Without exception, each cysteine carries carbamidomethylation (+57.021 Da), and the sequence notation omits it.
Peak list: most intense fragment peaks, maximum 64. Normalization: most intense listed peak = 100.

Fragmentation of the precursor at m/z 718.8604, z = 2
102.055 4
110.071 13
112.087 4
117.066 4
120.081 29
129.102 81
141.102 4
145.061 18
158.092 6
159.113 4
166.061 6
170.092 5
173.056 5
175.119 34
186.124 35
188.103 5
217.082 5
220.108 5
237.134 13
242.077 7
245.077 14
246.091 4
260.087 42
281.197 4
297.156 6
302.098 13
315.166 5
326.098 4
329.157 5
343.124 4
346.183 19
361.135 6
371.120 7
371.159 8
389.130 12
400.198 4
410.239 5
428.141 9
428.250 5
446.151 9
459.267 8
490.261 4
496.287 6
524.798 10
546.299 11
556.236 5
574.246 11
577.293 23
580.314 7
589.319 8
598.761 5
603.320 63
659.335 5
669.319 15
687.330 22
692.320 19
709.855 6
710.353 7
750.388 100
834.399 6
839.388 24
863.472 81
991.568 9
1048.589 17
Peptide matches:
* SGDEGKLFGSIGNR (prob. 99%)
Molecular formula: C60H97N19O22; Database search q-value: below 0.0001; Protein's organism: Aliivibrio salmonicida; Precursor neutral mass: 1435.706 Da; Residues whose order the peaks leave open: S1-G2, G12-N13
Explained peaks: immonium E at 102.055 | immonium R-NH3 at 112.087 | a2 at 117.066 | immonium F at 120.081 | b2 at 145.061 | y1-NH3 at 158.092 | int(GD) at 173.056 | y1 at 175.119 | int(GK) at 186.124 | int(DE-CO) at 217.082 | b3-H2O at 242.077 | int(DE) at 245.077 | b3 at 260.087 | int(EGK-H2O) at 297.156 | int(GDE) at 302.098 | int(EGK) at 315.166 | y3-NH3 at 329.157 | y3 at 346.183 | a4 at 361.135 | b4-H2O at 371.120 | b4 at 389.130 | b5-H2O at 428.141 | int(EGKL) at 428.250 | b5 at 446.151 | y4 at 459.267 | y9^2+ at 496.287 | y10^2+ at 524.798 | y5 at 546.299 | b6-H2O at 556.236 | b6 at 574.246 | y11-H2O^2+ at 580.314 | y11^2+ at 589.319 | y6 at 603.320 | a7 at 659.335 | b7-H2O at 669.319 | b7 at 687.330 | precursor-H2O^2+ at 709.855 | precursor-H2O^2+ 13C at 710.353 | y7 at 750.388 | b8 at 834.399 | y8 at 863.472 | y9 at 991.568 | y10 at 1048.589
Probably co-isolated: VHYHGM(ox)LTDGSVFDSSVER [z=3] - b2 at 237.134 | b3 at 400.198 | y4 at 490.261 | y5 at 577.293 | y6 at 692.320 | y7 at 839.388

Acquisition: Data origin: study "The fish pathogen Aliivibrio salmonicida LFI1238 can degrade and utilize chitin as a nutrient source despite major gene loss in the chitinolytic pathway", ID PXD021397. The origin of the sample is Aliivibrio salmonicida LFI1238. Sample details: strain: LFI1238; medium: minimal medium with 1% beta-chitin as sole carbon source; time: mid-exponential phase. Digestion: trypsin. Instrument: Q Exactive; fragmentation: HCD.